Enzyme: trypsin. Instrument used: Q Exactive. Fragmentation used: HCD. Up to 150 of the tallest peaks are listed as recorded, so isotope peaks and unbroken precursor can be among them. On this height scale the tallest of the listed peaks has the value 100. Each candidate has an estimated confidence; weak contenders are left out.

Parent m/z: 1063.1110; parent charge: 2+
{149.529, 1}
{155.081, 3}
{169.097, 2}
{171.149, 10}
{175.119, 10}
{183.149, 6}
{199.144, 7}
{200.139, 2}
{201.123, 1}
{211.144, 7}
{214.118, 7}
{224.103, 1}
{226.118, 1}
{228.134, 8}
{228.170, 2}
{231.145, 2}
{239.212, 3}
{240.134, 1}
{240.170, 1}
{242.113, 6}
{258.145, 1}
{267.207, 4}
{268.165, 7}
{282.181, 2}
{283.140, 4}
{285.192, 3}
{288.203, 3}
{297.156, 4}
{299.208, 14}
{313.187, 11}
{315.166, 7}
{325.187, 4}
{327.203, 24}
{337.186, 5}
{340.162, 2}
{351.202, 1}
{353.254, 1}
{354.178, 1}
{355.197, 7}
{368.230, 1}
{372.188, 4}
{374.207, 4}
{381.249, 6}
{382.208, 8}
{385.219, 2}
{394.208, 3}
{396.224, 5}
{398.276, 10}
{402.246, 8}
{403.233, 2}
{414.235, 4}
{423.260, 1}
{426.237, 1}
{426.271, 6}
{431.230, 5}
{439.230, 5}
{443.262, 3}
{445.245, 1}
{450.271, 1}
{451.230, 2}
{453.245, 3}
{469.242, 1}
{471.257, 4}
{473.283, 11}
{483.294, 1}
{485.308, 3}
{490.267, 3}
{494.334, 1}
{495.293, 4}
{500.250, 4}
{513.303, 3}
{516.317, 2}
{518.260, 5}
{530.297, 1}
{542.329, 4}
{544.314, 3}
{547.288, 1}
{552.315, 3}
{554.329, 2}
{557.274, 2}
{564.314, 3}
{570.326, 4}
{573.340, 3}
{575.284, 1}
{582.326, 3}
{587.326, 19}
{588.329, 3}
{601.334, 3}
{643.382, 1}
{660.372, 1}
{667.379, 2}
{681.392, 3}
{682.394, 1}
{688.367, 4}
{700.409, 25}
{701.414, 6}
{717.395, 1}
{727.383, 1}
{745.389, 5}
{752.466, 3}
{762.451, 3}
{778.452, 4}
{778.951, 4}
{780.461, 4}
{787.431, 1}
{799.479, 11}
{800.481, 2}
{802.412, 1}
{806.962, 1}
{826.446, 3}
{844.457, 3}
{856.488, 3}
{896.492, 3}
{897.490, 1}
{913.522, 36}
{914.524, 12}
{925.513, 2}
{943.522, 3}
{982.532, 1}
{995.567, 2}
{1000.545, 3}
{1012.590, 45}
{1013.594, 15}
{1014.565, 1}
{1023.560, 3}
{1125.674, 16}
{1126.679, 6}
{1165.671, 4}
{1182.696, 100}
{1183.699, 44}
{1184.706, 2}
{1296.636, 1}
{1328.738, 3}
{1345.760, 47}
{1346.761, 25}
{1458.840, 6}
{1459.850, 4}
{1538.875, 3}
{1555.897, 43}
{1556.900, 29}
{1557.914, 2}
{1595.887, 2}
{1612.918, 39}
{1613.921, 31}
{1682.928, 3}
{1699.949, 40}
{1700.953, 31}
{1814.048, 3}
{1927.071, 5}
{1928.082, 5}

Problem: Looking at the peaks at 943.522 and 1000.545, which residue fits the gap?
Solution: A residue mass of 57.021, that of glycine (G), matches the observed gap of 57.023.

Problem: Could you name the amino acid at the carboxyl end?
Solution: Arginine, i.e. R.

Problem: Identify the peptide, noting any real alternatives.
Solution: VVGGLSGPLYGIVNVLNANIR
Assignment confidence: 99%

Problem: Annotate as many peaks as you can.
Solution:
y11: 1182.70
y12: 1345.76
y9: 1012.59
y11 iso1: 1183.70
y14: 1555.90
y16: 1699.95
y15: 1612.92
y8: 913.52
y16 iso1: 1700.95
y15 iso1: 1613.92
y14 iso1: 1556.90
y6: 700.41
y12 iso1: 1346.76
internal IVN: 327.20
y5: 587.33
y10: 1125.67
y9 iso1: 1013.59
y8 iso1: 914.52
y4: 473.28
y7: 799.48
b4: 313.19
a2: 171.15
y1: 175.12
a5: 398.28
internal LN: 228.13
y3: 402.25
b2: 199.14
internal GPL: 268.17
internal PL: 211.14
internal GGLS: 315.17
internal LSGP: 355.20
internal VN: 214.12
y13: 1458.84
y10 iso1: 1126.68
b5: 426.27
y6 iso1: 701.41
internal SGP: 242.11
internal PL-CO: 183.15
y19: 1927.07
internal GPLY: 431.23
y19 iso1: 1928.08
b9: 780.46
y13 iso1: 1459.85
y14 2+: 778.45
a7: 542.33
internal PLY: 374.21
b7: 570.33
y14 2+ iso1: 778.95
b6-H2O: 495.29
y11-NH3: 1165.67
y16-NH3: 1682.93
y2: 288.20
b11: 1000.55
a9: 752.47
b7-H2O: 552.32
b10: 943.52
y5 iso1: 588.33
internal PLYGI: 544.31
b9-H2O: 762.45
internal GP: 155.08
b6: 513.30
a4: 285.19
y8-NH3: 896.49
y12-NH3: 1328.74
a6: 485.31
y15-NH3: 1595.89
y7 iso1: 800.48
y14 iso2: 1557.91
b8: 667.38
internal LN-CO: 200.14
a3: 228.17
y9-NH3: 995.57
b10-H2O: 925.51
y11 iso2: 1184.71
y3-NH3: 385.22
internal GLS-H2O: 240.13
internal SGP-H2O: 224.10
b11-H2O: 982.53
y15 2+: 806.96
internal GLS: 258.15
internal LS: 201.12
y8-NH3 iso1: 897.49
internal PLYGIV: 643.38

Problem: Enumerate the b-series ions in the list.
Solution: b2, b4, b5, b6, b7, b8, b9, b10 and b11.